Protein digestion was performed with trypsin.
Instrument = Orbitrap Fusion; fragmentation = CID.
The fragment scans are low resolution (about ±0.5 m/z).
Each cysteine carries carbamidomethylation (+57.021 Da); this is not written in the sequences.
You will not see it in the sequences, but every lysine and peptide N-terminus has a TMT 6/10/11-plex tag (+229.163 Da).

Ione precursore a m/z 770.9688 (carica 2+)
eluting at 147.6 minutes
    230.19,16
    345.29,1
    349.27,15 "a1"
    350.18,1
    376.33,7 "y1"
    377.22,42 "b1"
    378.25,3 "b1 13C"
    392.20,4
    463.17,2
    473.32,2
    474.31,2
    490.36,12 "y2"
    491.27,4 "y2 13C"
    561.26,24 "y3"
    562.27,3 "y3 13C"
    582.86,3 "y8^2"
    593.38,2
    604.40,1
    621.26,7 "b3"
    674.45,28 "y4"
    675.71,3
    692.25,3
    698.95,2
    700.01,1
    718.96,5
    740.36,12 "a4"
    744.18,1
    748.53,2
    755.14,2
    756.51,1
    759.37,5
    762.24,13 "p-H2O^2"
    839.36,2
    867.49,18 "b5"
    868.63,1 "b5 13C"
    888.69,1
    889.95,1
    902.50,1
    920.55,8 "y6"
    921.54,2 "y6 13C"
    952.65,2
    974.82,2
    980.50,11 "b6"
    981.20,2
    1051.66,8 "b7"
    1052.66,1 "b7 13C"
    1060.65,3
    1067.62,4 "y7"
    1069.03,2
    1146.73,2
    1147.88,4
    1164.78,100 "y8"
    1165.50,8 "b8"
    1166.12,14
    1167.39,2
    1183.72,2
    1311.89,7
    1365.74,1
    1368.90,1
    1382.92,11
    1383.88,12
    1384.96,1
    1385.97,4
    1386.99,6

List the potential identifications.
FPFFVIANK, probability 99%

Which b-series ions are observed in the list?
b1, b3, b5, b6, b7 and b8.

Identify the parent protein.
Ras-related protein Rab-7A (PAPYR_280, A0ABQ8UVA7), residues 163 to 171.